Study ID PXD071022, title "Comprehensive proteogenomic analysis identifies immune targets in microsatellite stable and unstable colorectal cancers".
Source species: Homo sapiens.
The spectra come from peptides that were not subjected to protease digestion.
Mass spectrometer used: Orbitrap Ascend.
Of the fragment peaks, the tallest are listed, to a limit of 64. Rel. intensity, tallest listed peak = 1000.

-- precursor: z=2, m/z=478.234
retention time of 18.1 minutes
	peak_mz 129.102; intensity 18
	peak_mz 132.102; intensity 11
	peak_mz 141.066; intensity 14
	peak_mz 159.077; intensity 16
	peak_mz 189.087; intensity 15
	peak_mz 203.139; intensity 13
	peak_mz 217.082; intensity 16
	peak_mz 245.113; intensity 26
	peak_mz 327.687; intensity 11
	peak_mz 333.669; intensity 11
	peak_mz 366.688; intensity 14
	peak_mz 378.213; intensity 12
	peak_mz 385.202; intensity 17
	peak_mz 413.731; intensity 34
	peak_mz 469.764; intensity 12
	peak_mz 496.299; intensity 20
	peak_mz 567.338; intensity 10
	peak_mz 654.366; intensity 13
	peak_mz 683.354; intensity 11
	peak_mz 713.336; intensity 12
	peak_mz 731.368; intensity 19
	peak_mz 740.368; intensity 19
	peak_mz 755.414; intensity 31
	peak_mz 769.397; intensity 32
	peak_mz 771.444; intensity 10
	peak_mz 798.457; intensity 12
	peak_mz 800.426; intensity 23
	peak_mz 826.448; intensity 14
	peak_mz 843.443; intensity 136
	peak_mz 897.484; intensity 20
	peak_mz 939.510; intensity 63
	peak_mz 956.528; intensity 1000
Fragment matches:
y1 132.10
y4 496.30
y5 567.34
y6 654.37
y6²⁺ 327.69
y7 769.40
y7²⁺ 385.20
a2 159.08
Interpretation: GEDSAHARL
Reliability: very likely
Mods: none; Chemical formula: C38H62N14O15; Theoretical neutral mass: 954.4519 Da; Backbone bonds with an ion: 5 of 8; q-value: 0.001; Precursor neutral mass: 954.453 Da